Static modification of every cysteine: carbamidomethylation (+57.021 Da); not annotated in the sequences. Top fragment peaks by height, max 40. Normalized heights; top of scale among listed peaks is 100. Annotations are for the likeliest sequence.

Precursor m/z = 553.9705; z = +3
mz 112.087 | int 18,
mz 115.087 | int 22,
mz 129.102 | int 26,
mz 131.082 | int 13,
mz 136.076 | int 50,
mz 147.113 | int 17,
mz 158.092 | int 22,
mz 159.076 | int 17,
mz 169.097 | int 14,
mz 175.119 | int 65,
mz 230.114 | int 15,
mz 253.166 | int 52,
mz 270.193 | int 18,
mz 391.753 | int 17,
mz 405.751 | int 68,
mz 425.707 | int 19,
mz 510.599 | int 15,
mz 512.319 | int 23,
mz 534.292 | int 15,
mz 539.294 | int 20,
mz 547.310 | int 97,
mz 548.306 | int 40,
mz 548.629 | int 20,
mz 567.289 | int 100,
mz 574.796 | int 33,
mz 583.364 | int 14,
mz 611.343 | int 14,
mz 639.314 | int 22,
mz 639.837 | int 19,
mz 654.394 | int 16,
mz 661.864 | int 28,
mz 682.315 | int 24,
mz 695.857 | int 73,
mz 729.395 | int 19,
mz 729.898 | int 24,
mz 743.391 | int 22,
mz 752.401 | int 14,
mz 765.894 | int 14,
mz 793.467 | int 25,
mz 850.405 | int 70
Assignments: 112.09 is immonium R-NH3; 131.08 is int. GT-CO; 136.08 is immonium Y; 158.09 is y1-NH3; 159.08 is int. GT; 169.10 is int. PA; 175.12 is y1; 230.11 is int. AGT; 253.17 is b2-NH3; 270.19 is b2; 405.75 is b7(2+); 425.71 is y8(2+); 512.32 is b4; 547.31 is b10(2+); 567.29 is y5; 574.80 is y11(2+); 583.36 is b5; 611.34 is b12(2+); 639.31 is y12(2+); 654.39 is b6; 661.86 is b13(2+); 682.32 is y6; 695.86 is y13(2+); 743.39 is b14(2+); 793.47 is b7-NH3; 850.41 is y8
Candidate: LRLEAARPADAGTYR
Assignment confidence: 0.99
Modifications: none | Formula: C71H118N24O22 | Calculated monoisotopic mass: 1658.8853 Da | Error: +2.7 ppm | Intensity explained: 77% | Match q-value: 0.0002 | Taxon: Mus musculus | Measured neutral mass: 1658.890 Da | Residues whose order the peaks leave open: L1-R2, P8-A9, A11-G12

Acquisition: The study's record names Homo sapiens and Mus musculus. The sample: strain: AsPC-1 (pancreatic cancer cell line); material: exosomes from cell culture supernatant; extract: sequential ultracentrifugation, tryptic digest. For digestion, trypsin was used. Note that fragmentation was by HCD.